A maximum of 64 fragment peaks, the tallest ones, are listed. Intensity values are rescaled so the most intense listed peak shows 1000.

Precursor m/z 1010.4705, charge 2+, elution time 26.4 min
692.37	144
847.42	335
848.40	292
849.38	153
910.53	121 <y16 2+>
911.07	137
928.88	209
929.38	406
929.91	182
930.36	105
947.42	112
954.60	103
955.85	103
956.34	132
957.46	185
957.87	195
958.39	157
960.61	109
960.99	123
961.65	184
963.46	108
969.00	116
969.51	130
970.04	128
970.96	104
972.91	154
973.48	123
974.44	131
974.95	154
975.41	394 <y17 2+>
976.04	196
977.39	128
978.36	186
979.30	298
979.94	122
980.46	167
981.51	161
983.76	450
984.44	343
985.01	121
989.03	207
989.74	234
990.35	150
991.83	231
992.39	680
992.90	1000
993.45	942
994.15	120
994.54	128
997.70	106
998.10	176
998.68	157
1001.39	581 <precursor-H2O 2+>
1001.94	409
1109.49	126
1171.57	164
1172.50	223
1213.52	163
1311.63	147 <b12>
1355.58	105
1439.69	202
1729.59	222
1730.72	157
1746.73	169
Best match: AEGNSKFTYTVLEDGC(cam)TK
Confidence: low
Precursor neutral mass: 2018.926 Da

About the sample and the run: The sample was taken from Homo sapiens. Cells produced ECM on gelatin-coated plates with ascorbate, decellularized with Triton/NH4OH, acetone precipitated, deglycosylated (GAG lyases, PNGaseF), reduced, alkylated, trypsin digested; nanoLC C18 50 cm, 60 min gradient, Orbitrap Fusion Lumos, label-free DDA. Digest: trypsin. Instrument for these spectra: Orbitrap Fusion Lumos. MS2 resolution: low (0.5 m/z tolerance).